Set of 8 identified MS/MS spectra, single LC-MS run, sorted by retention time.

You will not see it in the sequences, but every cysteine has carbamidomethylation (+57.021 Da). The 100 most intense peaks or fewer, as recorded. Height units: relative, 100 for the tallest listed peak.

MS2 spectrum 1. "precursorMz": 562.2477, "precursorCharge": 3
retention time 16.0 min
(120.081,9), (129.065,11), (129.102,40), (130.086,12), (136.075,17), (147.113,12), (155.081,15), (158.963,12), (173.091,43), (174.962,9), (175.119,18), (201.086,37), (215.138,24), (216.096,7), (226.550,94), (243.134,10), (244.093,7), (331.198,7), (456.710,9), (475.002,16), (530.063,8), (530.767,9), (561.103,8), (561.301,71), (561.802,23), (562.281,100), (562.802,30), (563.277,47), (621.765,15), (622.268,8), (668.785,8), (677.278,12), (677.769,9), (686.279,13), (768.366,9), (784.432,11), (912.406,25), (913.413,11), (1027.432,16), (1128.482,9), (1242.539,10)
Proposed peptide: AEIENTDSDYDREK, very high
Molecular formula: C68H105N19O31
Calculated mass: 1683.7224 Da
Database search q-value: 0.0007
Measured neutral mass: 1683.721 Da
Fragment matches:
173.09 a2
129.10 y1-H2O
201.09 b2
912.41 y7
215.14 EI-CO internal
136.08 imm(Y)
1027.43 y8
621.77 y10++
147.11 y1
677.28 y11-H2O++
130.09 y1-NH3
913.41 y7 13C
243.13 EI internal
456.71 y7++
677.77 y11-NH3++
1128.48 y9
622.27 y10++ 13C
244.09 EN internal
216.10 NT internal

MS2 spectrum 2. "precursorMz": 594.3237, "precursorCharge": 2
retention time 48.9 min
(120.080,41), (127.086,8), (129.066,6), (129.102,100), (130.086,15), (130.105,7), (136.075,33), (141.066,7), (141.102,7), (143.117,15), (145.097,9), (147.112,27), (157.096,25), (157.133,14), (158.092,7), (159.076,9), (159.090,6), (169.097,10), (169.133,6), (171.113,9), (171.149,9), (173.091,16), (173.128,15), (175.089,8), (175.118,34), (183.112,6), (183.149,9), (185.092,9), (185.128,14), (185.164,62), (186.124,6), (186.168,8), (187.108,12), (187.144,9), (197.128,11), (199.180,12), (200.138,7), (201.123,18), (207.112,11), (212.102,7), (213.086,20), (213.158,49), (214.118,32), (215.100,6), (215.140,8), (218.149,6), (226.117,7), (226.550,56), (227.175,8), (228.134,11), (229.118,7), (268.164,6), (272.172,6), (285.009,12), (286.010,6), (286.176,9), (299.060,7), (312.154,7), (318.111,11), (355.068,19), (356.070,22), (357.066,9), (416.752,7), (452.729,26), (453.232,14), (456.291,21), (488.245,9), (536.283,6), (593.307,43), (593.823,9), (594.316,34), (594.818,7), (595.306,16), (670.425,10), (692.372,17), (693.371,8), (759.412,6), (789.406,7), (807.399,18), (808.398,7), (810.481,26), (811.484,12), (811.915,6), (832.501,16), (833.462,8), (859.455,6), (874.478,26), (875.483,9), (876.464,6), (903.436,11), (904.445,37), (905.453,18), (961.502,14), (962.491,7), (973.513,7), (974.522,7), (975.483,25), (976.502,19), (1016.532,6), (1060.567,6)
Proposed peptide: VIAPDVGGGFGAK, very high
Molecular formula: C54H86N14O16
Calculated mass: 1186.6346 Da
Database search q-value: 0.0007
Measured neutral mass: 1186.633 Da
Fragment matches:
129.10 y1-H2O
185.16 a2
213.16 b2
120.08 imm(F)
904.45 y10
214.12 VGG internal
147.11 y1
452.73 y10++
975.48 y11
807.40 y9
201.12 y2-NH3
905.45 y10 13C
692.37 y8
130.09 y1-NH3
453.23 y10++ 13C
488.25 y11++
186.17 a2 13C
693.37 y8 13C
808.40 y9 13C
130.11 y1-H2O 13C
312.15 PDV internal
200.14 y2-H2O
536.28 y6
218.15 y2

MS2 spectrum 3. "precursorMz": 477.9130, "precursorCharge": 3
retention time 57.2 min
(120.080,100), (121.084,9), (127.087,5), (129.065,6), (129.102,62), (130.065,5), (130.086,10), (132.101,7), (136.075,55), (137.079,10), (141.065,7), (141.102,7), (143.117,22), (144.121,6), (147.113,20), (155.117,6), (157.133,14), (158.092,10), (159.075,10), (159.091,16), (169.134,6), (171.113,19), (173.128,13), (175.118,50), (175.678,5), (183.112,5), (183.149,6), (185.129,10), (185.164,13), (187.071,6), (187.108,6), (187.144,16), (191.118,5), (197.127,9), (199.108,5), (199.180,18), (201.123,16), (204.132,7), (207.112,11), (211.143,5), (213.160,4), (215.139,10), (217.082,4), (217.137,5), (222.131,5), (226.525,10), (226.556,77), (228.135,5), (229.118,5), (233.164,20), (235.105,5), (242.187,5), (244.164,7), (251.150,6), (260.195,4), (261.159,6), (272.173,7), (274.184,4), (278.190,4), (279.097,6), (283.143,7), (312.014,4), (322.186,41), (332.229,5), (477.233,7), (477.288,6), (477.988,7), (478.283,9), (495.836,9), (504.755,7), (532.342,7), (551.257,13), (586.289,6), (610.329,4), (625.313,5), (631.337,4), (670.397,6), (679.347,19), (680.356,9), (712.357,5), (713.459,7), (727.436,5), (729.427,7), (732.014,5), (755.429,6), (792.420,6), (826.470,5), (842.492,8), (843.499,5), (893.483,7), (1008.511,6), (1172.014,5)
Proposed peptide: LFYDTLKGGDFR, very high
Molecular formula: C67H98N16O19
Calculated mass: 1430.7194 Da
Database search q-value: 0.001
Measured neutral mass: 1430.717 Da
Fragment matches:
120.08 imm(F)
136.08 imm(Y)
175.12 y1
322.19 y2
233.16 a2
679.35 y6
551.26 y5
158.09 y1-NH3
137.08 imm(Y) 13C
680.36 y6 13C
121.08 imm(F) 13C
893.48 y8
504.76 y9++
792.42 y7
1008.51 y9
586.29 y10++
261.16 b2

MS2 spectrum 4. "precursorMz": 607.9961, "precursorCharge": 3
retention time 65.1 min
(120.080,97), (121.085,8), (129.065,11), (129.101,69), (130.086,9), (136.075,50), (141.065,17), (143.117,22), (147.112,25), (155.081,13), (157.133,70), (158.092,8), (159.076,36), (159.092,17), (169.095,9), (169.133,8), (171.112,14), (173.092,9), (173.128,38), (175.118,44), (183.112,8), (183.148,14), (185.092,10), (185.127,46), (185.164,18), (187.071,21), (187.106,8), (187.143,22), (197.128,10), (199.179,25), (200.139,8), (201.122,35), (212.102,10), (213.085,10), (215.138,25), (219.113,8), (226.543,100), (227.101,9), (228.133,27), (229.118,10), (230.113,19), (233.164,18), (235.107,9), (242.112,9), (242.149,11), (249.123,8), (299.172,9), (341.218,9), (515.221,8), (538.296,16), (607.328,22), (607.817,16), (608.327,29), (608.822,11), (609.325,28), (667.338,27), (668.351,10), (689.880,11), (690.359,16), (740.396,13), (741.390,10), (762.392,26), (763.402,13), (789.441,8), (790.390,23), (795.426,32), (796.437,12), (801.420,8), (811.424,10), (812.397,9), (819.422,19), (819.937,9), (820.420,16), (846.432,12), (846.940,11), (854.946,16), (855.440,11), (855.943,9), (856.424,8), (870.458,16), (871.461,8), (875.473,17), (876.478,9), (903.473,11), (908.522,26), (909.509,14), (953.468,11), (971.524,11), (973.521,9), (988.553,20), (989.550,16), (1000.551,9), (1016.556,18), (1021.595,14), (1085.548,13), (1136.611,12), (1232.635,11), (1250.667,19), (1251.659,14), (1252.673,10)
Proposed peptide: LAGTTQNDIIKEYLSR, very high
Molecular formula: C79H132N22O27
Calculated mass: 1820.9632 Da
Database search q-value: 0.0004
Measured neutral mass: 1820.966 Da
Fragment matches:
157.13 a2
136.08 imm(Y)
185.13 b2
175.12 y1
795.43 y6
667.34 y5
908.52 y7
230.11 AGT internal
819.42 y14++
1250.67 y10
854.95 y15++
538.30 y4
1021.60 y8
740.40 y12++
1136.61 y9
846.43 y15-NH3++
689.88 y11++
855.44 y15++ 13C
242.15 b3
846.94 y15-NH3++ 13C
1232.64 y10-H2O
212.10 AGT-H2O internal
855.94 y15++ 13C2
158.09 y1-NH3

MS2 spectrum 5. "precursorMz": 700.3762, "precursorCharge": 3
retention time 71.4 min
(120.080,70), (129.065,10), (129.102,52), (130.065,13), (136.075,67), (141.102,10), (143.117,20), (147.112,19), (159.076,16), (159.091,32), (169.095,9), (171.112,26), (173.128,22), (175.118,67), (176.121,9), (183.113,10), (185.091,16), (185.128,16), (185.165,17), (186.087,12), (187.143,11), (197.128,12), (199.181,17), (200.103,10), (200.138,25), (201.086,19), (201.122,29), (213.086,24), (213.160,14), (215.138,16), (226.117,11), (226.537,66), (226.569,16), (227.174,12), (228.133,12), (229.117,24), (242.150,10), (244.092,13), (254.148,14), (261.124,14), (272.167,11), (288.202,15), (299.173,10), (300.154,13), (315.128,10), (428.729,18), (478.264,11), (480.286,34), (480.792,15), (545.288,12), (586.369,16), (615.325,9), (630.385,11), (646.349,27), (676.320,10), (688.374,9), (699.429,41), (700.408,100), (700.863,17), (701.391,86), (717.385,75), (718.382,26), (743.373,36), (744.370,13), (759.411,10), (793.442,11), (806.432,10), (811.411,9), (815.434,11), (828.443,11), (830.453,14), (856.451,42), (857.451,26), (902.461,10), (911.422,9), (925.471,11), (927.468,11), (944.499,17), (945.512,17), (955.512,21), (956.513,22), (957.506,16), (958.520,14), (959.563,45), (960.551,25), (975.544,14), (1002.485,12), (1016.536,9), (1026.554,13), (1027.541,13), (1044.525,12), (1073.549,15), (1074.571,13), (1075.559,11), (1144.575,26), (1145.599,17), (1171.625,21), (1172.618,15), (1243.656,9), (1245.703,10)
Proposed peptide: KAETNAQLVAENIATQLER, very high
Molecular formula: C88H151N27O32
Calculated mass: 2098.1018 Da
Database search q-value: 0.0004
Measured neutral mass: 2098.107 Da
Fragment matches:
717.39 y6
175.12 y1
856.45 b8
743.37 b7
646.35 y5
1144.58 y10
857.45 b8 13C
718.38 y6 13C
200.14 b2
956.51 b9 13C
955.51 b9
428.73 b8++
944.50 y8
1073.55 y9
830.45 y7
300.15 VAE internal
1026.55 b10
744.37 b7 13C
927.47 y8-NH3
478.26 b9++
315.13 AEN internal
183.11 b2-NH3
176.12 y1 13C
1243.66 y11

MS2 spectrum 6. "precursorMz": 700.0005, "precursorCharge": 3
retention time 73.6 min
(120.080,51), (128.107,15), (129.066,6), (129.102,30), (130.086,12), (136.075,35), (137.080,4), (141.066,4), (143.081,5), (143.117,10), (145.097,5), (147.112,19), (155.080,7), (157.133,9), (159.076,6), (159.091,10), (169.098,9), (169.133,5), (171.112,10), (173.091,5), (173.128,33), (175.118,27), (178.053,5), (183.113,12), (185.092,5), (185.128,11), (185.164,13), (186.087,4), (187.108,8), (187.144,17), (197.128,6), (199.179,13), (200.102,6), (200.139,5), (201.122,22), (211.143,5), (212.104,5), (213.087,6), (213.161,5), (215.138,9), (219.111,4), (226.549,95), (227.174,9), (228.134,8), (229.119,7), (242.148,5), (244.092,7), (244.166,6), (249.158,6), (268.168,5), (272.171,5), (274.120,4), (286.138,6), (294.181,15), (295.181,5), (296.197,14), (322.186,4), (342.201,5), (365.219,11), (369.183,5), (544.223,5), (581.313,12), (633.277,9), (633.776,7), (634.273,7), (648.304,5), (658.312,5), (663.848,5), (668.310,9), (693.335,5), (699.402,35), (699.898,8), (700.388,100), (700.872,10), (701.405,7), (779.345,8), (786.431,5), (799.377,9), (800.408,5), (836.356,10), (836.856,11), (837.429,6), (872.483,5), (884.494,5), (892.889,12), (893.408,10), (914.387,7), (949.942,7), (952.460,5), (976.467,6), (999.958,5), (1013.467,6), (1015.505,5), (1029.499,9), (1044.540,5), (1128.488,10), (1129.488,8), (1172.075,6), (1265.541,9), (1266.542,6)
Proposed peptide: VTLLDGAYHDVDSSEMAFK, very high
Molecular formula: C92H140N22O32S
Calculated mass: 2096.9725 Da
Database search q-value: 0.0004
Measured neutral mass: 2096.980 Da
Fragment matches:
120.08 imm(F)
136.08 imm(Y)
173.13 a2
129.10 y1-H2O
201.12 b2
147.11 y1
294.18 y2
296.20 b3-H2O
130.09 y1-NH3
892.89 y16++
183.11 y3++
365.22 y3
836.86 y15++ 13C
836.36 y15++
1128.49 y10
1265.54 y11
799.38 y7
633.28 y11++
1129.49 y10 13C
633.78 y11++ 13C
244.09 DGA internal
914.39 y8
634.27 y11++ 13C2
286.14 LDG internal
1013.47 y9
1266.54 y11 13C
999.96 y18++
295.18 y2 13C
342.20 LLD internal
137.08 imm(Y) 13C

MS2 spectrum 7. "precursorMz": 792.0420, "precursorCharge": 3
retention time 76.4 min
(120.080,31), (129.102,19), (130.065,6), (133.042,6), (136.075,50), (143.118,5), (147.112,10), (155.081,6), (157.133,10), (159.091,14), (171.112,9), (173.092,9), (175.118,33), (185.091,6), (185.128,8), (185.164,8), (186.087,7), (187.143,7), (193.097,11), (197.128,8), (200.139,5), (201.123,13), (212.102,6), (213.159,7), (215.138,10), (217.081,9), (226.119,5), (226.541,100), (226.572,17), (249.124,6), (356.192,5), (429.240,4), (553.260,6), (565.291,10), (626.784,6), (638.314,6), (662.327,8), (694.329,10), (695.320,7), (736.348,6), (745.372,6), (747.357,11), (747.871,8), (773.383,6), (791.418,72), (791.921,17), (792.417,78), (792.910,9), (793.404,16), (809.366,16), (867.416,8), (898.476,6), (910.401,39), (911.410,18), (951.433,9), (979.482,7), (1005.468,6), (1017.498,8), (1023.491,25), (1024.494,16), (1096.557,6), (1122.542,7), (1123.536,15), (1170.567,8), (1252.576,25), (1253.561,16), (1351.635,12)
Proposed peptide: GYYNRPEATAEVLTEDGWFR, high
Molecular formula: C107H152N28O34
Calculated mass: 2373.1026 Da
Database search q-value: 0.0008
Measured neutral mass: 2373.104 Da
Fragment matches:
136.08 imm(Y)
910.40 y7
175.12 y1
120.08 imm(F)
1252.58 b11
1023.49 y8
911.41 y7 13C
809.37 y6
1024.49 y8 13C
1123.54 b10
159.09 imm(W)
1351.64 b12
193.10 a2
215.14 LT internal
565.29 y4
951.43 b8
173.09 AT internal
747.87 y13++
197.13 LT-H2O internal
185.16 VL-CO internal
213.16 VL internal
1122.54 y9
187.14 LT-CO internal
553.26 b10-H2O++
155.08 AT-H2O internal
1005.47 y8-H2O
626.78 b11++

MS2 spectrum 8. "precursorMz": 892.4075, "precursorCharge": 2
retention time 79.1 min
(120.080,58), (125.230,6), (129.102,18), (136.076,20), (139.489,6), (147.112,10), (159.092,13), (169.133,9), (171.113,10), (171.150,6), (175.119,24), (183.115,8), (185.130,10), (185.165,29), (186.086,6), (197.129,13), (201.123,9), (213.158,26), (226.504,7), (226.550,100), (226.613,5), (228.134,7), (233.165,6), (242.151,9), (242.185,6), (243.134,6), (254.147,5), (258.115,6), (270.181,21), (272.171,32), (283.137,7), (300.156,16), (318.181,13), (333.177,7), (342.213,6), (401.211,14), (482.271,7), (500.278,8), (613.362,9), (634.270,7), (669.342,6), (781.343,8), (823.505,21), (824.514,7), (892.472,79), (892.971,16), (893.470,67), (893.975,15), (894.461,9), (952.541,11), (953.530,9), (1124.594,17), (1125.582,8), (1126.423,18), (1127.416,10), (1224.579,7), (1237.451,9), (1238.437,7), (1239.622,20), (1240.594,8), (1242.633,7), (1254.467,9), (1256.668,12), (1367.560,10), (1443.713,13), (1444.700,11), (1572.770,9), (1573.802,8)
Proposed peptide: VGLFLQDDDFGEDGEK, very high
Molecular formula: C78H114N18O30
Calculated mass: 1782.7948 Da
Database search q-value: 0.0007
Measured neutral mass: 1782.800 Da
Fragment matches:
120.08 imm(F)
270.18 b3
1126.42 y10
129.10 a2
318.18 GLF internal
1367.56 y12
147.11 y1
1237.45 y11-NH3
1254.47 y11
781.34 y7
634.27 y6
333.18 y3
242.19 a3

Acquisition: Proteins recovered from the wall material of a royal tomb were analysed by metaproteomics, without prior assumptions, to identify proteins and their taxonomic origins and so reconstruct the materials used in consecration rituals. One wall sample was prepared with short or long SDS-PAGE migration, with or without cysteine-modifying reagents. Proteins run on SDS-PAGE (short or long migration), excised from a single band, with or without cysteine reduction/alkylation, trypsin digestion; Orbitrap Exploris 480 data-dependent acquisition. Sample conditions: material: tomb wall material. Digested with trypsin. Instrument of acquisition: Orbitrap Exploris 480.